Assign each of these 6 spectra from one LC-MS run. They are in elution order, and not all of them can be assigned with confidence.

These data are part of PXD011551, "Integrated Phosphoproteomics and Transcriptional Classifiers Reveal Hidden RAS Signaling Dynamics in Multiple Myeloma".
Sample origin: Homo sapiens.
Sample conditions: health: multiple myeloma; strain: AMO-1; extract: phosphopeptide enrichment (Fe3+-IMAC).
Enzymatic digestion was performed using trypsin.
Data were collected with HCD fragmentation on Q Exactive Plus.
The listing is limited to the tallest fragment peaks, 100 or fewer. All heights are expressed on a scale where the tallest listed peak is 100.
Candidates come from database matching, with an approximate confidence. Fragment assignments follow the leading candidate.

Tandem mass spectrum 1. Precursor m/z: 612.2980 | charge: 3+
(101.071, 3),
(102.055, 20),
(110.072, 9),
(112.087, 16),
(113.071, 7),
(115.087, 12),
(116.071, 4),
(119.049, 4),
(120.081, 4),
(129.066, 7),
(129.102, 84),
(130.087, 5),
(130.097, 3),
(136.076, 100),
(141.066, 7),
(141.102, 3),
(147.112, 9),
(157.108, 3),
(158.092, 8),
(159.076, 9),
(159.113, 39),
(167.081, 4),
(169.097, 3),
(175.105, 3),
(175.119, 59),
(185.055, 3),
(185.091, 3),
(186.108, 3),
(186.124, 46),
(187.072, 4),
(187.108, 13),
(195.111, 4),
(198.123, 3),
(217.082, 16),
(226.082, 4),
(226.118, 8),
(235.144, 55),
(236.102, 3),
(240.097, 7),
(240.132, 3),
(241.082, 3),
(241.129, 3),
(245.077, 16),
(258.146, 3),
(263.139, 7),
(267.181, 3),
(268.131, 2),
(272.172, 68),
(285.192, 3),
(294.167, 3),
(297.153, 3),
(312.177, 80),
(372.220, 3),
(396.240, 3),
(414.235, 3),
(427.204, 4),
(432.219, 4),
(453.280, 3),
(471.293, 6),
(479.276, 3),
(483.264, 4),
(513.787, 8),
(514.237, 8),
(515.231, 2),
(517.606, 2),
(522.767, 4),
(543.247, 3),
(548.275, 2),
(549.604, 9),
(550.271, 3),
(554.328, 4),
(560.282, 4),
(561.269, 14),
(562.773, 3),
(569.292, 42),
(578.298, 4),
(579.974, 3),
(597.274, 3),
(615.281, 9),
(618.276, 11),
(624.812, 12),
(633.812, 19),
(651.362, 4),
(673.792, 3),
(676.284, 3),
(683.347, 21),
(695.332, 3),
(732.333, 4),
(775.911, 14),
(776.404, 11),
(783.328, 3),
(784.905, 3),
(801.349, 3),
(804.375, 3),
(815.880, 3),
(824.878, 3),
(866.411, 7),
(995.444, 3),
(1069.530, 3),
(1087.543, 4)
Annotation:
y2 272.172
y1 175.119
y11-H3PO4(2+) 569.292
a2 159.113
y13-H3PO4(2+) 683.347
immonium E 102.055
y12-H3PO4(2+) 633.812
immonium R-NH3 112.087
y15-H3PO4(2+) 775.911
b2 187.108
y11(2+) 618.276
y1-NH3 158.092
b3-H2O 226.118
b5 471.293
y6-H3PO4 651.362
y13(2+) 732.333
b5-H2O 453.280
y12-H2O(2+) 673.792
immonium Q 101.071
internal GKVE 414.235
y1-H2O 157.108
b4 372.220
internal VGK 285.192
y15-H2O(2+) 815.880
b2-H2O 169.097
y15(2+) 824.878
b11-NH3 1069.530
Peptide: SVGKVEPSSQSPGRS[Phospho]PR 0.80; else SVGKVEPSSQS[Phospho]PGRSPR 0.05

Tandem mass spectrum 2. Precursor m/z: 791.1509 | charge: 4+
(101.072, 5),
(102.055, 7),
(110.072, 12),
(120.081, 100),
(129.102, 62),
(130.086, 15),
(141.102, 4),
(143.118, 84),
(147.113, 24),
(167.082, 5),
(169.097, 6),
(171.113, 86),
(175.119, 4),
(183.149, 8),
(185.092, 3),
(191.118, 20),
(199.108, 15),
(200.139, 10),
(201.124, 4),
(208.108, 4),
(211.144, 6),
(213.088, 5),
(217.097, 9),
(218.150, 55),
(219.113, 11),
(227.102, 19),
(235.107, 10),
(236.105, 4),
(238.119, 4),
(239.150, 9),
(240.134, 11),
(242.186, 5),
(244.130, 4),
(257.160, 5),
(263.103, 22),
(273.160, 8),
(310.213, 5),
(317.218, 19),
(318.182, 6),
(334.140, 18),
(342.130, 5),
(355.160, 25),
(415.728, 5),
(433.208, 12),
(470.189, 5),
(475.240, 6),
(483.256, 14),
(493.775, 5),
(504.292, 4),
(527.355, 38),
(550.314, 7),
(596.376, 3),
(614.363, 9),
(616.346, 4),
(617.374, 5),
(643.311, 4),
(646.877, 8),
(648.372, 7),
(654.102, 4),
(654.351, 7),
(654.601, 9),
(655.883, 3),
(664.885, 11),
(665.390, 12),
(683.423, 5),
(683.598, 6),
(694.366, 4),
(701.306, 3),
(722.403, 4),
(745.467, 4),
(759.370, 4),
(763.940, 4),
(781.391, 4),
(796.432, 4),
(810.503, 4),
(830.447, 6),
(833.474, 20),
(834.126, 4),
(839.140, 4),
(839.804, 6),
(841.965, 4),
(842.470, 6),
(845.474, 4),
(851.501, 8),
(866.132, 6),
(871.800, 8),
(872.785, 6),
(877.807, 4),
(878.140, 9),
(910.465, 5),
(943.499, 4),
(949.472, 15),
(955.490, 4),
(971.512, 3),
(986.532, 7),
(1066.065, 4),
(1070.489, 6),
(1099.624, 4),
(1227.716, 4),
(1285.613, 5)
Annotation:
immonium F 120.081
b2 171.113
a2 143.118
y1-H2O 129.102
y2 218.150
y5 527.355
internal PEQ 355.160
y1 147.113
internal FD 263.103
internal AF-CO 191.118
internal PE 227.102
y3 317.218
internal AFD 334.140
internal TP 199.108
y1-NH3 130.086
y9 949.472
internal PEQK 483.256
immonium H 110.072
b4 433.208
internal AF 219.113
y2-H2O 200.139
internal FD-CO 235.107
y9-H3PO4 851.501
internal PL-CO 183.149
immonium E 102.055
b3 318.182
internal PL 211.144
internal PA 169.097
y9(2+) 475.240
internal PLHGVL 617.374
internal DP 213.088
internal QK 257.160
y25(3+) 910.465
internal DPE 342.130
internal PLV 310.213
internal LK 242.186
immonium Q 101.072
internal DPEQ 470.189
internal PLHGV 504.292
y7 781.391
y2-NH3 201.124
internal PA-CO 141.102
y6-H3PO4 596.376
internal DP-CO 185.092
y13(2+) 701.306
Peptide: VAFDPEQKPLHGVLKTPTSS[Phospho]PASS[Phospho]PLVAK 0.50; else VAFDPEQKPLHGVLKTPTS[Phospho]SPASS[Phospho]PLVAK 0.10; else VAFDPEQKPLHGVLKT[Phospho]PTSSPASS[Phospho]PLVAK 0.10; else VAFDPEQKPLHGVLKTPT[Phospho]SSPASS[Phospho]PLVAK 0.10

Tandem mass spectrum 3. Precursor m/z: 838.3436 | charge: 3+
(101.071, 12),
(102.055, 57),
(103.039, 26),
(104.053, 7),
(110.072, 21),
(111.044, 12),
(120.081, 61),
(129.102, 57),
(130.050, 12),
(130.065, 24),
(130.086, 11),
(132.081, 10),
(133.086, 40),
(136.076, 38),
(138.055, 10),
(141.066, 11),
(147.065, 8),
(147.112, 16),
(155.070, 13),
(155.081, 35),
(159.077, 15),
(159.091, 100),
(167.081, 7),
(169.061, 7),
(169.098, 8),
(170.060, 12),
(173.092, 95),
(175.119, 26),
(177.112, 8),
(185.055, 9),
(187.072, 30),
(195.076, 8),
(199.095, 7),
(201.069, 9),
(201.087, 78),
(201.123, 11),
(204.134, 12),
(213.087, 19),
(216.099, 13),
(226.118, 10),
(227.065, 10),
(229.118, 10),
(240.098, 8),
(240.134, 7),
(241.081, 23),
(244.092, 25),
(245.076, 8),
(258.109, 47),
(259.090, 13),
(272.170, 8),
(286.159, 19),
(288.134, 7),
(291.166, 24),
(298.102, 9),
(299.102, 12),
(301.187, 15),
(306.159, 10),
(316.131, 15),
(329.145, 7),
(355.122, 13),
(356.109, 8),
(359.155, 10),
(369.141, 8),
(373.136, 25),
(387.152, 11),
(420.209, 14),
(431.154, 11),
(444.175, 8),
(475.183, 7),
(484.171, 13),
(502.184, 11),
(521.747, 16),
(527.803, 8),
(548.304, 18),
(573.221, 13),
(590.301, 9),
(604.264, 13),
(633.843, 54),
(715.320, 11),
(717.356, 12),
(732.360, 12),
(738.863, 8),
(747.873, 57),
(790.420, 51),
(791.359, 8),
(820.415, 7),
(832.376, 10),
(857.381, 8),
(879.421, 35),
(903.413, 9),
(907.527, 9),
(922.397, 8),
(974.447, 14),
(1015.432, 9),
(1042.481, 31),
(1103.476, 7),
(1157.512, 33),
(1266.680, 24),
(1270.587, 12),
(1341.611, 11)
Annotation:
immonium W 159.091
a2 173.092
b2 201.087
immonium F 120.081
immonium E 102.055
y1-H2O 129.102
b3 258.109
immonium Y 136.076
y8-H3PO4 879.421
y10-H3PO4 1157.512
y9-H3PO4 1042.481
internal EDQ 373.136
y3 291.166
y5 548.304
y1 147.112
y9-H3PO4(2+) 521.747
y4 420.209
internal EDQ-H2O 355.122
y11-H3PO4 1270.587
y2 204.134
immonium Q 101.071
y1-NH3 130.086
internal WED 431.154
b4 387.152
a4 359.155
internal DQEA 444.175
y15-H3PO4(2+) 857.381
b3-H2O 240.098
b4-H2O 369.141
internal QEA 329.145
Peptide: AEGEWEDQEALDYFS[Phospho]DKESGK 0.99
Stretches of unproven order: A1-E2, W5-D16

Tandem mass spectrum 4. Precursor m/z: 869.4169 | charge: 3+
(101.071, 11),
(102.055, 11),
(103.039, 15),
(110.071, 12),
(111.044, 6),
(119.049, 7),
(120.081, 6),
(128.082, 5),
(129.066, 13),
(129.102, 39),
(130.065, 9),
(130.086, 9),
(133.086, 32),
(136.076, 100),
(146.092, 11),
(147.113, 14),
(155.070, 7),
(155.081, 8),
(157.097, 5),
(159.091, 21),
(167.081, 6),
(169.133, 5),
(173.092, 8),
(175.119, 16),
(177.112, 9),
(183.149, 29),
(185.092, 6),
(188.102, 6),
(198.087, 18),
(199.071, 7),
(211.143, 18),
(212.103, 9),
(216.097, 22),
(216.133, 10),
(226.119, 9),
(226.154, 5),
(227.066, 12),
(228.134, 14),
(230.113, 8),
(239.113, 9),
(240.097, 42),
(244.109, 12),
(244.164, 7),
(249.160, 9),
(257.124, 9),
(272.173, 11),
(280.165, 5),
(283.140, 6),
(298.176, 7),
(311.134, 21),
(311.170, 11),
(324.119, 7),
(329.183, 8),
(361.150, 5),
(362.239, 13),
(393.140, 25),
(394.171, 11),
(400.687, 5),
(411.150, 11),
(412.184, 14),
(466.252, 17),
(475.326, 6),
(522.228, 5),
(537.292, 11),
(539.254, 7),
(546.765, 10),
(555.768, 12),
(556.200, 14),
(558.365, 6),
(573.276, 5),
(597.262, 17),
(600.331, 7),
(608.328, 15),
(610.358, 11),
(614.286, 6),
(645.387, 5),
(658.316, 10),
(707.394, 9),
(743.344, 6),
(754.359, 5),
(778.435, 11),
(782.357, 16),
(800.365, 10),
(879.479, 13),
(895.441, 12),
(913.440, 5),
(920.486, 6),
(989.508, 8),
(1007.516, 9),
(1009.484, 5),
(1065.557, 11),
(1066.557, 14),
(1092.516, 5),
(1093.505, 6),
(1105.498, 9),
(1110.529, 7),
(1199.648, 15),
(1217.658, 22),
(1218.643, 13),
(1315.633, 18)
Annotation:
immonium Y 136.076
b2-NH3 240.097
y1-H2O 129.102
y12-H3PO4 1217.658
b3-NH3 311.134
immonium W 159.091
y12 1315.633
b6-NH3 597.262
b7-H2O 782.357
b4-NH3 412.184
y1 147.113
y3 362.239
b8-H2O 895.441
internal INT-H2O 311.170
a1 101.071
b7 800.365
y12(2+) 658.316
b2 257.124
b2-H2O 239.113
y1-NH3 130.086
y10 1105.498
y10-H3PO4 1007.516
internal INT 329.183
internal PLS 298.176
b5-H2O 539.254
b10-H2O 1110.529
y4 475.326
b6 614.286
y5-H3PO4 558.365
y9-H3PO4 920.486
b9-H2O 1009.484
internal PLS-H2O 280.165
y6-H3PO4 645.387
b8 913.440
Peptide: QQATQGWINTYPLSSGMST[Phospho]ISKK 0.60; else QQATQGWINTYPLSSGMS[Phospho]TISKK 0.30; else QQATQGWINTYPLSS[Phospho]GMSTISKK 0.10

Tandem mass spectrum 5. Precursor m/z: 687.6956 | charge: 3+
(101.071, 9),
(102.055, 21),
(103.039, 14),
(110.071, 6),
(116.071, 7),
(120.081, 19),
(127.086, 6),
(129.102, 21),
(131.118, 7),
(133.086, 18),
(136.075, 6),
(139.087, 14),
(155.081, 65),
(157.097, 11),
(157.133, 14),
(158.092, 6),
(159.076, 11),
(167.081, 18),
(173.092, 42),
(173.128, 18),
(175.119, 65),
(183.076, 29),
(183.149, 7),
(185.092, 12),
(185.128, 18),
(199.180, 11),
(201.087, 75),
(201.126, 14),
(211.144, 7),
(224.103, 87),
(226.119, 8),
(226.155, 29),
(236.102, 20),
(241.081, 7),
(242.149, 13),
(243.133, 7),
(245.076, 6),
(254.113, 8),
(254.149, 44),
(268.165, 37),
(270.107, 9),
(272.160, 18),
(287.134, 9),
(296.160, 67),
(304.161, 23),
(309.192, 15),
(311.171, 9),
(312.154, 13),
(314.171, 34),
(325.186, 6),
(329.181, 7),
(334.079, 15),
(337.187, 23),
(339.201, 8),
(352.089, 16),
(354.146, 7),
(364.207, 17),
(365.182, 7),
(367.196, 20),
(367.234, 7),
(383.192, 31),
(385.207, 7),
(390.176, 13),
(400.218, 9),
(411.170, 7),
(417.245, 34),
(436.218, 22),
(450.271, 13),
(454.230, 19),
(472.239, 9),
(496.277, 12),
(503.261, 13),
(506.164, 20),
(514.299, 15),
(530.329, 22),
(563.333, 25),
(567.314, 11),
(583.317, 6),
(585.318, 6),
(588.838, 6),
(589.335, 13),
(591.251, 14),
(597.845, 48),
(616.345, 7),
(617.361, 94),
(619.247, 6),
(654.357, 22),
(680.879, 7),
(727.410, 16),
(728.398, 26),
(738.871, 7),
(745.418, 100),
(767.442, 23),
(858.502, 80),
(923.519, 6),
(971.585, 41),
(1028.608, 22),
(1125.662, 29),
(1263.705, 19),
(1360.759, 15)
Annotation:
y6 745.418
y5 617.361
y7 858.502
b2 201.087
b3-H2O 296.160
y1 175.119
internal PG 155.081
y11-H3PO4(2+) 597.845
internal LAS-H2O 254.149
a2 173.092
y8 971.585
internal PGL 268.165
y3 417.245
b3 314.171
b2-H2O 183.076
y10 1125.662
y6-NH3 728.398
y10(2+) 563.333
y2 304.161
y4 530.329
y9 1028.608
a1 102.055
b4-H2O 367.196
internal PSS[Phospho]PG 506.164
b5-H2O 454.230
internal AL 185.128
internal PS-H2O 167.081
internal LAS 272.160
y6-H2O(2+) 364.207
internal PSS[Phospho] 352.089
y6-H2O 727.410
internal PSS[Phospho]-H2O 334.079
internal AL-CO 157.133
internal LQ 242.149
internal PS 185.092
b6-H2O 567.314
internal PS-CO 157.097
internal AS 159.076
immonium Q 101.071
y2-NH3 287.134
b5 472.239
internal LQS-H2O 311.171
y3-NH3 400.218
internal LP 211.144
y13(2+) 738.871
internal LP-CO 183.149
internal LQS 329.181
internal LE 243.133
b4 385.207
internal PSS[Phospho]PGL 619.247
y1-NH3 158.092
b6 585.318
internal PG-CO 127.086
Peptide: EALASLPSS[Phospho]PGLLQSLLER 0.95
Stretches of unproven order: E1-A2, P7-S9

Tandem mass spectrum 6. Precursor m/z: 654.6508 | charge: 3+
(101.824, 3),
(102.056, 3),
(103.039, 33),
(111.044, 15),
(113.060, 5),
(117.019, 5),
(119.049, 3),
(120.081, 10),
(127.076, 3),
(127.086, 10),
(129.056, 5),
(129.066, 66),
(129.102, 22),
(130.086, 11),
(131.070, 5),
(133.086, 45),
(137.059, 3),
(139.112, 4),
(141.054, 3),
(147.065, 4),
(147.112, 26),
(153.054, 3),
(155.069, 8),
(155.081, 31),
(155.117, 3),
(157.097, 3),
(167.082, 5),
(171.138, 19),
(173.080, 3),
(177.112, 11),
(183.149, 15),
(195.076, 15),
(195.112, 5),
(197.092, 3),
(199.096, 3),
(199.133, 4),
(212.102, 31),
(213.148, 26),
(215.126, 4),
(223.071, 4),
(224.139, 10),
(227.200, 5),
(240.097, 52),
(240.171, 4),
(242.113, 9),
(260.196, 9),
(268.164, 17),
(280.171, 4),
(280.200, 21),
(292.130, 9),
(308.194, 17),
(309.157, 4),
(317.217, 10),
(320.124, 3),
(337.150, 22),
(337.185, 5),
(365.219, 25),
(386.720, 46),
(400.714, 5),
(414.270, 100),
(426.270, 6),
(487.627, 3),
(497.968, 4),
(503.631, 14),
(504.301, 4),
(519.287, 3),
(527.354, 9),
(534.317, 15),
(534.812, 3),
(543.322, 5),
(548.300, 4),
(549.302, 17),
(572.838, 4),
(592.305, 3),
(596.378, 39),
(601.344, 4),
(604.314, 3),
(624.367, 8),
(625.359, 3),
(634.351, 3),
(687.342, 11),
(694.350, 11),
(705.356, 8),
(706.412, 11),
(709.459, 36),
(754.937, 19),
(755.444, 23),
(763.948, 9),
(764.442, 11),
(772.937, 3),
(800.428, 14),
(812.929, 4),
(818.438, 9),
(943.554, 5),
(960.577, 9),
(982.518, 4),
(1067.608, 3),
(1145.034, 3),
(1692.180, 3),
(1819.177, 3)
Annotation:
y4 414.270
b2 240.097
y6-H3PO4 596.378
y7-H3PO4 709.459
a2 212.102
y1 147.112
internal PPLG 365.219
b3 337.150
y1-H2O 129.102
internal PLG 268.164
internal PPL 308.194
y6 694.350
y1-NH3 130.086
y3 317.217
y2 260.196
y5 527.354
a3 309.157
b2-NH3 223.071
b3-NH3 320.124
b6 604.314
Peptide: [Gln->pyro-Glu]-QQPPLGPS[Phospho]SSLLS[Phospho]LPGLK 0.45; else [Gln->pyro-Glu]-QQPPLGPSS[Phospho]SLLS[Phospho]LPGLK 0.25; else [Gln->pyro-Glu]-QQPPLGPSSS[Phospho]LLS[Phospho]LPGLK 0.25